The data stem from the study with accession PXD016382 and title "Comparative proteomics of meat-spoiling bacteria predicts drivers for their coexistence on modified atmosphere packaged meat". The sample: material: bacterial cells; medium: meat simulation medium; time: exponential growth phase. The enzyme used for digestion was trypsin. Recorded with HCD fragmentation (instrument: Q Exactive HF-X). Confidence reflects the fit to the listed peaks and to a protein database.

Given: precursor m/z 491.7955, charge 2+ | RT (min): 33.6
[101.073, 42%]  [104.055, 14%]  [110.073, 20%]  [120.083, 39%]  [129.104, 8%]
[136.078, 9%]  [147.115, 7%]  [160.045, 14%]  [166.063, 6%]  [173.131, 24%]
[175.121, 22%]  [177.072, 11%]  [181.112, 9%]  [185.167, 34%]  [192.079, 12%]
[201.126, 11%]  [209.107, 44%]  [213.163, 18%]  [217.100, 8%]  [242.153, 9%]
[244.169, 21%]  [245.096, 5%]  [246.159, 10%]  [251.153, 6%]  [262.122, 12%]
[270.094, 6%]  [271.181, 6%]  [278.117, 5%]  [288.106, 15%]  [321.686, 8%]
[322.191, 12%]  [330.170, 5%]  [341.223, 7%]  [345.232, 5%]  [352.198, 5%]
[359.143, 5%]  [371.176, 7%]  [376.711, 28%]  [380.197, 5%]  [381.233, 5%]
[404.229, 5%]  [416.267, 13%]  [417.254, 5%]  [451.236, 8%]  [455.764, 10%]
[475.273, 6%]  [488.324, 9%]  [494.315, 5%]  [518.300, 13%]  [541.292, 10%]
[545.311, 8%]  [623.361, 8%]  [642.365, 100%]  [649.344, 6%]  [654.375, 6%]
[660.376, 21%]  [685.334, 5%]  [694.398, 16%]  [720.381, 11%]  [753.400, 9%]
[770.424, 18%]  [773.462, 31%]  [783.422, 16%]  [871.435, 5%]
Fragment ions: [(642.365, "y6"), (101.073, "imm Q"), (185.167, "a2"), (376.711, "y7-H2O(2+)"), (175.121, "y1"), (213.163, "b2"), (770.424, "y7"), (416.267, "y4"), (246.159, "y2"), (753.400, "y7-NH3"), (242.153, "internal AVA"), (545.311, "y5"), (321.686, "y6(2+)"), (341.223, "b3"), (345.232, "y3")]
Sequences that fit:
- VLQPEAVAR (confident, 99%)
Elemental formula: C43H75N13O13
Precursor mass error: +16.0 ppm
Intensity explained: 38%
Backbone bonds with an ion: 7 of 8
Neutral mass: 981.576 Da
Order not shown by the fragments: V1-L2
Probable second peptide in the scan: AHLGDIVTR (2+, m/z 491.28): b2 209.107, b3 322.191, y4 488.324, y6 660.376, y7 773.462